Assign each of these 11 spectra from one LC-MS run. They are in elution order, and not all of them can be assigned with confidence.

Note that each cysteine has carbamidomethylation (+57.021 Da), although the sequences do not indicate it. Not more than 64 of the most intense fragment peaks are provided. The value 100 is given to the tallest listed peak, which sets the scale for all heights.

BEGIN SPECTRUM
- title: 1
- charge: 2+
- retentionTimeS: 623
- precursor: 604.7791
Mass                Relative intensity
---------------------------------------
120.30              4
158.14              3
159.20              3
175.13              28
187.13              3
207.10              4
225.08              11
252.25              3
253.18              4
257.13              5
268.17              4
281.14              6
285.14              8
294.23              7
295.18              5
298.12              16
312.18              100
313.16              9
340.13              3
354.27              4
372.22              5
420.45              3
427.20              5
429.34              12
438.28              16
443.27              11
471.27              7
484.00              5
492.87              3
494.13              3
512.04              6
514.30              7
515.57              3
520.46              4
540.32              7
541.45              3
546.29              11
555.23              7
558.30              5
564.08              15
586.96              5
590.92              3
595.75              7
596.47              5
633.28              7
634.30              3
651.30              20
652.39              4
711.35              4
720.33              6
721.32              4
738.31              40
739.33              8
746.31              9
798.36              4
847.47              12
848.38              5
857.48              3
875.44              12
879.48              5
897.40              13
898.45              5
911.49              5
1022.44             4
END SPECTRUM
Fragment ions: 158.14 y1-17, 159.20 a2, 175.13 y1, 187.13 b2, 294.23 y2-18, 312.18 y2, 427.20 y3, 429.34 y7-18^2, 438.28 y7^2, 443.27 a4, 471.27 b4, 514.30 y4, 540.32 b5-18, 541.45 b5-18 13C, 546.29 y9-18^2, 555.23 y9^2, 558.30 b5, 595.75 prec-18^2, 633.28 y5-18, 651.30 y5, 652.39 y5 13C, 720.33 y6-18, 738.31 y6, 739.33 y6 13C, 857.48 y7-18, 875.44 y7, 879.48 b8-18, 897.40 b8, 898.45 b8 13C, 1022.44 y8
Best candidate: VSFHSHSDHR
Est. probability: 99%
Mods: none
Precursor mass error: -3.8 ppm
Share of listed intensity explained: 66%
Observed mass: 1207.544 Da

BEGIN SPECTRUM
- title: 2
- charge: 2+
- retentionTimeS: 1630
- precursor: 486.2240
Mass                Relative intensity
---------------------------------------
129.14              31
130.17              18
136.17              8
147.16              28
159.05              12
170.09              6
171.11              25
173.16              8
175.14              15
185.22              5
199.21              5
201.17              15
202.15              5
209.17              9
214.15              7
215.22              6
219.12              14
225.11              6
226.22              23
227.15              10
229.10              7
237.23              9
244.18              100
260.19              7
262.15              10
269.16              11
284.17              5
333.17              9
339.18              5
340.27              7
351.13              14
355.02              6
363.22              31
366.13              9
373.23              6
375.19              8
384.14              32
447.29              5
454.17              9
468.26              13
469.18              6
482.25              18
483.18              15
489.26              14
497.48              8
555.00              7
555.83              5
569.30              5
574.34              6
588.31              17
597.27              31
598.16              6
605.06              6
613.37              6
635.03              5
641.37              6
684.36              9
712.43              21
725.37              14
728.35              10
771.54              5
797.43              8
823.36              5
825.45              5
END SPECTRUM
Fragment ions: 129.14 y1-18, 147.16 y1, 219.12 a2, 226.22 y2-18, 229.10 b2-18, 244.18 y2, 363.22 y6^2, 366.13 b3-18, 375.19 y3, 384.14 b3, 489.26 y4, 569.30 a5, 588.31 y5, 597.27 b5, 598.16 b5 13C, 725.37 y6, 728.35 b6, 825.45 b7
Best candidate: DMHVNMPK
Est. probability: 99%
Mods: none
Precursor mass error: -3.1 ppm
Share of listed intensity explained: 48%
Observed mass: 970.433 Da

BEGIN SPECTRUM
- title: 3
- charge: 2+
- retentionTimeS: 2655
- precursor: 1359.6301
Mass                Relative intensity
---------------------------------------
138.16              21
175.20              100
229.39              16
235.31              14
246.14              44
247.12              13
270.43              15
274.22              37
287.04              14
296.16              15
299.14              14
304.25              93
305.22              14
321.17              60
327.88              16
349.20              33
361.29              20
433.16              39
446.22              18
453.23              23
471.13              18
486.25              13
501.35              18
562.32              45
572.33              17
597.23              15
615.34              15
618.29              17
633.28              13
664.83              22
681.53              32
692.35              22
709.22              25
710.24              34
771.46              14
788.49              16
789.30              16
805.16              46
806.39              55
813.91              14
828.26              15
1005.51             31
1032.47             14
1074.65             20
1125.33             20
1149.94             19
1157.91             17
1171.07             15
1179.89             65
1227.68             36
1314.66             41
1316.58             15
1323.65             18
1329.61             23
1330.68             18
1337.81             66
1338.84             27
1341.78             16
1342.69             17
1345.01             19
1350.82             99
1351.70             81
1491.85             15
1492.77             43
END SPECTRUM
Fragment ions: 175.20 y1, 246.14 a2, 274.22 b2, 304.25 y2, 361.29 b3, 433.16 y3, 562.32 y4, 572.33 b6, 692.35 b7-17, 709.22 b7, 788.49 b8-18, 806.39 b8, 1323.65 y10 or b12, 1491.85 y12
Best candidate: CLSPGGHPTYRPAYLLENEEEER at M+1
Est. probability: 98%
Mods: only the fixed ones
Share of listed intensity explained: 30%
Observed mass: 2717.246 Da (M+1 peak)

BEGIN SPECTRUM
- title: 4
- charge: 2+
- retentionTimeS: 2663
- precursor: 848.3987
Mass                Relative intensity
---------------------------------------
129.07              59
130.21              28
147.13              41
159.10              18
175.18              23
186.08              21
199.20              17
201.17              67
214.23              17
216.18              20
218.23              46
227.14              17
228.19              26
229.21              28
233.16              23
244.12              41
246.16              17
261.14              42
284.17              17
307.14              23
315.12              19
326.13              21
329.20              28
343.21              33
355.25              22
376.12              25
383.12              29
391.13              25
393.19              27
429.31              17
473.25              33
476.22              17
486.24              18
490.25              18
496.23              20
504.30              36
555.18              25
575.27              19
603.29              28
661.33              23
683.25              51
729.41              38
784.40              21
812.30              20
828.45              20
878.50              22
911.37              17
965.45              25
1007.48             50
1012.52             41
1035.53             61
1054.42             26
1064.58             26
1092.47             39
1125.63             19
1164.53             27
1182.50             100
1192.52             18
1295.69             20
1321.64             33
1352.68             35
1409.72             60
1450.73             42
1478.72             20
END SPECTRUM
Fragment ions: 129.07 b2, 147.13 y1, 186.08 b3, 201.17 y2-17, 218.23 y2, 326.13 b5-18, 329.20 y3-18, 383.12 b6-18, 486.24 a7, 490.25 y4-17, 496.23 b7-18, 661.33 y6, 784.40 y16^2, 812.30 y7, 911.37 y8, 1012.52 y9, 1035.53 b12, 1064.58 a13, 1092.47 b13, 1125.63 y10, 1164.53 y11-18, 1182.50 y11, 1295.69 y12, 1352.68 y13, 1409.72 y14, 1478.72 b16
Best candidate: GAGTGGLGLTVEGPCEAK and a sodium ion in place of a proton (+21.982 Da), position not fixed by the fragments
Est. probability: 90%
Observed mass: 1694.783 Da

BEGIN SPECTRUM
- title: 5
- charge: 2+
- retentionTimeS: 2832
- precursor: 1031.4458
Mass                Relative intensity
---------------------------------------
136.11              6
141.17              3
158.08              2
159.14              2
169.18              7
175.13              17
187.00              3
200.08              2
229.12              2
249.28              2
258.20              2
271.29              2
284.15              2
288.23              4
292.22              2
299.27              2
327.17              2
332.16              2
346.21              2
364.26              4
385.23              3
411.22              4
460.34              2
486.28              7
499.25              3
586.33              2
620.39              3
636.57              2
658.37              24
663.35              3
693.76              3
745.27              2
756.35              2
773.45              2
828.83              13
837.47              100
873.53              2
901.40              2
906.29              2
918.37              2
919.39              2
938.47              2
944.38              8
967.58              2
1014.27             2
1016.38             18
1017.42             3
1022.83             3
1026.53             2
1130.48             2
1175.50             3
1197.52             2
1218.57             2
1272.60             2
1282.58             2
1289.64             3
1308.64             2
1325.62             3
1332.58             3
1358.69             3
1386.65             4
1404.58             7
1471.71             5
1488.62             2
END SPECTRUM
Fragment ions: 136.11 Imm-Y, 158.08 y1-17, 169.18 b2-18, 175.13 y1, 187.00 b2, 271.29 y2-17, 288.23 y2, 385.23 y3-17, 411.22 b4, 499.25 y4-17, 658.37 y6, 756.35 y7-17, 773.45 y7, 901.40 y8, 938.47 y16^2, 1175.50 y10-17, 1272.60 b11-17, 1289.64 b11, 1386.65 b12-18, 1404.58 b12
Best candidate: GESDPAYQQYQDAANNLR plus a sodium ion in place of a proton (+21.982 Da), site not determined
Est. probability: 40%
Observed mass: 2060.877 Da

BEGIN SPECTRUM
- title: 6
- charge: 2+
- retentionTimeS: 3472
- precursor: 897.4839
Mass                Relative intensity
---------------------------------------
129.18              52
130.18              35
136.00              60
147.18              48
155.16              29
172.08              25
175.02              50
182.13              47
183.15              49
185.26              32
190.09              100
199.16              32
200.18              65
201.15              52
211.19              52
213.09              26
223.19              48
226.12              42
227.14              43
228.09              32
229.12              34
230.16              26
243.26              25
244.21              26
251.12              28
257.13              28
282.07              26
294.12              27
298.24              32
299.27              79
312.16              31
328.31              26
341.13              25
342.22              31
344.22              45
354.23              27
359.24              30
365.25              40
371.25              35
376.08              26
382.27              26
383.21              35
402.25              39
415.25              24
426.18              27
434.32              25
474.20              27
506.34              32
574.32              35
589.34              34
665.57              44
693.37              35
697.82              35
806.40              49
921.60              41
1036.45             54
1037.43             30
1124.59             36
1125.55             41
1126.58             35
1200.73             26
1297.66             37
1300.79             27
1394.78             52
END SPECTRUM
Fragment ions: 129.18 y1-18, 147.18 y1, 172.08 a2, 182.13 b2-18, 183.15 b2-17, 200.18 b2, 282.07 b3-17, 299.27 b3, 359.24 y3, 382.27 b4-18, 383.21 b4-17, 474.20 y4, 589.34 y5, 1200.73 y11, 1297.66 y12, 1394.78 y13
Best candidate: QAVTPPGLQEAIN(deam)DLVK
Est. probability: 98%
Mods: deamidation on N13
Precursor mass error: -2.1 ppm
Share of listed intensity explained: 27%
Observed mass: 1792.953 Da

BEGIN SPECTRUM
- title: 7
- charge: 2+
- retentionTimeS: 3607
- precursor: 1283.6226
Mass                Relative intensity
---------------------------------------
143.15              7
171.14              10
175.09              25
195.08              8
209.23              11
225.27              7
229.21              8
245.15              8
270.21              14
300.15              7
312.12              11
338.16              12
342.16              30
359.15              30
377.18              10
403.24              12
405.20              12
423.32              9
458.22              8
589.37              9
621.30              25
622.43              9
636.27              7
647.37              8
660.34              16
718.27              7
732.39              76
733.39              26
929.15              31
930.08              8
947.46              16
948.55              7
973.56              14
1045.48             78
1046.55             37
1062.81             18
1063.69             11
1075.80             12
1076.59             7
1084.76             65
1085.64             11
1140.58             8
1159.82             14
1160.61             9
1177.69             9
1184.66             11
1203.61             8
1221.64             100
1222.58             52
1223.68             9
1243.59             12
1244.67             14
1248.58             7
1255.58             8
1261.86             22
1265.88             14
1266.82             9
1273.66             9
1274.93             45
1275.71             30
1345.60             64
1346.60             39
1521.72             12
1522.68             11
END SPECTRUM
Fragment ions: 143.15 a2, 171.14 b2, 175.09 y1, 245.15 y2-17, 270.21 b3, 342.16 y3-17, 359.15 y3, 403.24 b4-18, 458.22 y4, 589.37 a6, 621.30 y5, 622.43 y5 13C, 718.27 y6-17, 732.39 b7, 733.39 b7 13C, 1045.48 b10, 1046.55 b10 13C, 1203.61 y11-18, 1221.64 y11, 1222.58 y11 13C, 1255.58 y23^2, 1274.93 prec-18^2, 1345.60 b13, 1346.60 b13 13C, 1521.72 y14, 1522.68 y14 13C
Best candidate: GLVEPVDVVDNADGTQTVNYVPSR, carrying a sodium ion in place of a proton (+21.982 Da) at an undetermined site
Est. probability: 90%
Observed mass: 2565.231 Da

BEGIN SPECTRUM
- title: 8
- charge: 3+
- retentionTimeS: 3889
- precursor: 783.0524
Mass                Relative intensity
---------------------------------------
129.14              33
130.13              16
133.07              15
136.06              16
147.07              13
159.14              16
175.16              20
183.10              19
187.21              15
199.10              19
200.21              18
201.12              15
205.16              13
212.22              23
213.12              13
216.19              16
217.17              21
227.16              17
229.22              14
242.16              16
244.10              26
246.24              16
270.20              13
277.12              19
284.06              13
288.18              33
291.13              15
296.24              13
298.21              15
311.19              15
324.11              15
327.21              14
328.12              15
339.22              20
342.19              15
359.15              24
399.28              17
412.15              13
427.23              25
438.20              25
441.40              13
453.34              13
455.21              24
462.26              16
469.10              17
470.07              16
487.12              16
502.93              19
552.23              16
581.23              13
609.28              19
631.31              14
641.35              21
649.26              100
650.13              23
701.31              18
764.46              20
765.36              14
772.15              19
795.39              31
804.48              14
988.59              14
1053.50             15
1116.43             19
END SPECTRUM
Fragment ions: 129.14 y1-18, 147.07 y1, 244.10 b2, 291.13 y3, 438.20 y4, 487.12 b4, 552.23 y5, 631.31 y6-18, 649.26 y6, 650.13 y6 13C, 701.31 b6, 764.46 y7, 988.59 y18^2, 1116.43 b10
Best candidate: N(deam)QKDDVAQTDLLQIDPNFGSK
Est. probability: 95%
Close rivals: NQ(deam)KDDVAQTDLLQIDPNFGSK [5%]
Localization is not certain.
Mods: deamidation on N1
Precursor mass error: +0.6 ppm
Share of listed intensity explained: 29%
Observed mass: 2346.135 Da

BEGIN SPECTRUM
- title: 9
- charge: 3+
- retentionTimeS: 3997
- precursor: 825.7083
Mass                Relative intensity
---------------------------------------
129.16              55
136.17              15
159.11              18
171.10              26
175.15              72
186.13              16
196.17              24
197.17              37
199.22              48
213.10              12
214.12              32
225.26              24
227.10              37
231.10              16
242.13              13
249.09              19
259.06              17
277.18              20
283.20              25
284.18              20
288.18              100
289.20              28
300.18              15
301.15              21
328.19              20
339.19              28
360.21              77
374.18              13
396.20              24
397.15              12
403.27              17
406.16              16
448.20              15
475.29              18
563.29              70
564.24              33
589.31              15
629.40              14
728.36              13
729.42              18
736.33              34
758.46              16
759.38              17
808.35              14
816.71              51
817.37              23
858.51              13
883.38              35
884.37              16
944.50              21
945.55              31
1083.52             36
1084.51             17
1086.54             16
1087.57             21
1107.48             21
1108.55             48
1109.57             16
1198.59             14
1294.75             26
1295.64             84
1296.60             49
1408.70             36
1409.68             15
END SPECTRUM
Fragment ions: 171.10 a2, 175.15 y1, 199.22 b2, 300.18 a3, 328.19 b3, 360.21 y3, 475.29 y4, 589.31 y5, 736.33 y6, 883.38 y7, 884.37 y7 13C, 1083.52 y9, 1084.51 y9 13C, 1198.59 y10, 1295.64 y11, 1296.60 y11 13C
Best candidate: TPEFEEFN(deam)GKPDSLFFNDGQR
Est. probability: 75%
Close rivals: TPEFEEFNGKPDSLFFNDGQR at M+1 [5%]
Observed mass: 2474.103 Da

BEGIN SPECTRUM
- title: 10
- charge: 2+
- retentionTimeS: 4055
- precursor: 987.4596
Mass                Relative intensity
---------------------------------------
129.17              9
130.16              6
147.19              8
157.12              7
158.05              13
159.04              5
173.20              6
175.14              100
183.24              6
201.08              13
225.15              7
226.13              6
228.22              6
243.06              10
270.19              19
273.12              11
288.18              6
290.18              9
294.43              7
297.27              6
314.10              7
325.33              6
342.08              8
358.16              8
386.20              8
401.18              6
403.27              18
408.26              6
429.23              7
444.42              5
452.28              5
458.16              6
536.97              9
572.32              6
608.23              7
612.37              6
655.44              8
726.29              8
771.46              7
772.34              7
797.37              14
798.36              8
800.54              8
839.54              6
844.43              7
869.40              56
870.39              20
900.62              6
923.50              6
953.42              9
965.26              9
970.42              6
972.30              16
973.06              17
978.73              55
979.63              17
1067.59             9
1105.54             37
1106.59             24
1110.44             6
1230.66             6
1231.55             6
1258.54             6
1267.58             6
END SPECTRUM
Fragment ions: 147.19 a2, 158.05 y1-17 or b2-17, 175.14 y1 or b2, 270.19 b3-18, 273.12 y2-17, 288.18 b3, 290.18 y2, 358.16 b4-17, 386.20 y3-17, 403.27 y3, 800.54 y14^2, 844.43 y7, 869.40 b9, 870.39 b9 13C, 978.73 prec-18^2, 1105.54 y9, 1106.59 y9 13C, 1230.66 a12, 1258.54 b12
Best candidate: SSLSSAQADFNQLAELDR plus a sodium ion in place of a proton (+21.982 Da), site not determined
Est. probability: 40%
Observed mass: 1972.905 Da

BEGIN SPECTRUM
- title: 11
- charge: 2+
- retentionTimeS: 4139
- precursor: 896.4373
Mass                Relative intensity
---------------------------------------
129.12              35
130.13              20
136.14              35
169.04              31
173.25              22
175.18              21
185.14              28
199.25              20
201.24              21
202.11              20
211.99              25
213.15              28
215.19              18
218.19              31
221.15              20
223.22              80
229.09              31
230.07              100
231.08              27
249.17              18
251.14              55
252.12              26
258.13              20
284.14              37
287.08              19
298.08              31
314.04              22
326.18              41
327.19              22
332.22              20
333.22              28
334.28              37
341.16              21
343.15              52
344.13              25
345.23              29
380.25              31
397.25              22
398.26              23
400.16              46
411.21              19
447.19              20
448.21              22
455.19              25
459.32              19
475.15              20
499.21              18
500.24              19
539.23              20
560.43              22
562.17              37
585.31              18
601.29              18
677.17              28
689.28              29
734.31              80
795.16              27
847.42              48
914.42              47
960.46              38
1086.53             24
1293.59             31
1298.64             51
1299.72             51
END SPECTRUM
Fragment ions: 129.12 y1-18, 136.14 Imm-Y, 211.99 b2-18, 213.15 b2-17, 218.19 y2, 230.07 b2, 326.18 b3-17, 332.22 y3, 343.15 b3, 400.16 b4, 447.19 y4, 499.21 b5, 539.23 b6-17, 562.17 y5, 677.17 y6, 734.31 y7, 847.42 y8, 960.46 y9, 1293.59 y12
Best candidate: NDLGVGYLLIGDN(deam)DNAK
Est. probability: 60%
Close rivals: NDLGVGYLLIGDNDN(deam)AK [35%]
Localization is not certain.
Observed mass: 1790.860 Da

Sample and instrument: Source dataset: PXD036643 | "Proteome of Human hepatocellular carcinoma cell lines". The material is from Homo sapiens. Sample conditions: run type: fraction series; strain: HCCLM3; material: cultured cells; health: hepatocellular carcinoma; medium: DMEM with 10% fetal bovine serum; extract: whole-cell lysate tryptic peptides, high-pH reversed-phase fractionated; fraction: 3. The sample was digested using trypsin. These are HCD spectra acquired on Q Exactive HF. Fragment tolerance: 0.5 m/z.